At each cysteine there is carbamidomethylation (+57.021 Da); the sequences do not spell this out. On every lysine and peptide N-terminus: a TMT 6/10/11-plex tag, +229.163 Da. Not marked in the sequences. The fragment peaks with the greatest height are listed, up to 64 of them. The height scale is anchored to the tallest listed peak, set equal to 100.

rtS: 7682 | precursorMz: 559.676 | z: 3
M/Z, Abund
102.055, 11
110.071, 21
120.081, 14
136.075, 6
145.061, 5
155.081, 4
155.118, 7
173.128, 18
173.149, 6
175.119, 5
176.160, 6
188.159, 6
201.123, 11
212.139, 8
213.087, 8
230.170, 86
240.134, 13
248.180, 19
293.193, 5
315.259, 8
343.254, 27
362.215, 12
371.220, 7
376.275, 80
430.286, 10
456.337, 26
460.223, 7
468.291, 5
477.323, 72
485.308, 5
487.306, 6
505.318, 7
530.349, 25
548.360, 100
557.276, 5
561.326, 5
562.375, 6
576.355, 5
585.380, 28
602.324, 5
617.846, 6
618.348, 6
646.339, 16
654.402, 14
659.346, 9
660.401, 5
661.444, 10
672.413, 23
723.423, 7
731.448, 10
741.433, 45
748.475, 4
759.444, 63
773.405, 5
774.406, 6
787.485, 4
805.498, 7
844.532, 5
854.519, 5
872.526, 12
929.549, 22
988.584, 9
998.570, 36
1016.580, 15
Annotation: [(376.275, "y_1 +K"), (477.323, "y_2 +T"), (548.360, "y_3 +A"), (661.444, "y_4 +I"), (748.475, "y_5 +S"), (805.498, "y_6 +G"), (343.254, "b_1 +L"), (456.337, "b_2 +I"), (585.380, "b_3 +E"), (672.413, "b_4 +S"), (759.444, "b_5 +S"), (872.526, "b_6 +L"), (929.549, "b_7 +G"), (1016.580, "b_8 +S"), (530.349, "y_3-H2O"), (731.448, "y_5-NH3"), (787.485, "y_6-H2O"), (988.584, "y_8-NH3"), (654.402, "b_4-H2O"), (741.433, "b_5-H2O"), (854.519, "b_6-H2O"), (998.570, "b_8-H2O"), (315.259, "a_1"), (844.532, "a_6"), (145.061, "internal GS"), (173.128, "internal SL-CO"), (201.123, "internal SL"), (102.055, "Imm-E"), (230.170, "cleaved tag")]
Assignment: LIESSLGSIATK [0.99]
Mods: only the fixed ones; Molecular formula: C69[13C]8H135N15[15N]2O23; Intensity explained: 74%; Bonds covered: 11 of 11; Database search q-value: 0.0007; Protein's organism: Mus musculus; Residues whose order the peaks leave open: none

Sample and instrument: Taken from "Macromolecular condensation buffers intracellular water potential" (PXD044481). The biological source of the sample is Mus musculus. Sample conditions: material: primary lung fibroblasts; tmt channels: control, hypoosmotic, hyperosmotic, low temperature, high temperature (duplicates) mixed in one run. The digesting enzyme was trypsin. Instrument: Q Exactive; fragmentation: HCD.